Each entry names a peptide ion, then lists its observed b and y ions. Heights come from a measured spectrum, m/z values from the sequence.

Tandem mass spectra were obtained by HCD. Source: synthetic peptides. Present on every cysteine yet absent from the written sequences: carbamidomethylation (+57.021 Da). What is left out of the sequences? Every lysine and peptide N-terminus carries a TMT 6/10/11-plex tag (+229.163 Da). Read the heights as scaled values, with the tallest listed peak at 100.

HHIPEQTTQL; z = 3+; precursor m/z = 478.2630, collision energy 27
132.102,"41" "y1";
252.648,"15" "b2++";
260.160,"12" "y2";
309.190,"25" "b3++";
357.716,"2" "b4++";
361.208,"1" "y3";
367.229,"9" "b1";
422.237,"14" "b5++";
486.267,"43" "b6++";
504.288,"32" "b2";
536.790,"31" "b7++";
587.314,"20" "b8++";
617.372,"100" "b3";
651.344,"25" "b9++";
816.410,"1" "y7";
843.467,"3" "b5"

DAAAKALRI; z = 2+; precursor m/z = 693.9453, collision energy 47
288.203,"22" "y2";
345.197,"100" "b1";
401.287,"8" "y3";
416.234,"47" "b2";
458.287,"18" "b5++";
472.324,"10" "y4";
487.271,"58" "b3";
493.805,"18" "b6++";
521.850,"10" "y8++";
550.347,"10" "b7++";
558.308,"36" "b4";
628.398,"3" "b8++";
915.566,"11" "b5";
971.656,"4" "y7";
986.604,"3" "b6";
1042.693,"30" "y8"

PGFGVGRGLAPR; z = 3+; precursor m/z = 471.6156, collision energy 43
172.108,"19" "y3++";
175.119,"100" "y1";
272.172,"49" "y2";
335.211,"5" "y6++";
343.209,"35" "y3";
363.722,"5" "y7++";
384.244,"71" "b2";
413.256,"4" "y8++";
441.767,"10" "y9++";
450.766,"20" "b7++";
456.293,"18" "y4";
479.277,"25" "b8++";
513.314,"78" "y5";
515.301,"8" "y10++";
531.313,"43" "b3";
535.819,"28" "b9++";
543.812,"16" "y11++";
571.338,"24" "b10++";
588.334,"100" "b4";
669.415,"3" "y6";
687.403,"13" "b5";
726.437,"4" "y7";
744.424,"9" "b6";
882.527,"3" "y9";
957.547,"6" "b8";
1086.617,"3" "y11"

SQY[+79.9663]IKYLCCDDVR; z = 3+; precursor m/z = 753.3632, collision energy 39
175.119,"19" "y1";
274.187,"100" "y2";
317.202,"6" "b1";
389.214,"10" "y3";
445.261,"4" "b2";
469.197,"1" "y7++";
579.820,"6" "b5++";
661.352,"6" "b6++";
664.272,"1" "y5";
688.290,"3" "b3";
717.894,"6" "b7++";
729.358,"1" "y9++";
785.900,"1" "y10++";
797.909,"1" "b8++";
801.375,"2" "b4";
824.303,"3" "y6";
935.438,"3" "b10++";
937.387,"2" "y7";
992.951,"10" "b11++";
1042.485,"2" "b12++";
1100.450,"2" "y8"

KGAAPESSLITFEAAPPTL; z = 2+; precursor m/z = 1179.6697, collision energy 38
233.150,"10" "y2";
330.202,"37" "y3";
427.255,"100" "y4";
587.428,"9" "b1";
644.450,"3" "b2";
650.387,"30" "b9++";
706.929,"16" "b10++";
715.487,"8" "b3";
757.453,"10" "b11++";
786.524,"14" "b4";
830.987,"1" "b12++";
895.509,"4" "b13++";
1012.619,"3" "b6";
1099.651,"2" "b7";
1186.683,"4" "b8";
1299.767,"5" "b9";
1412.851,"3" "b10"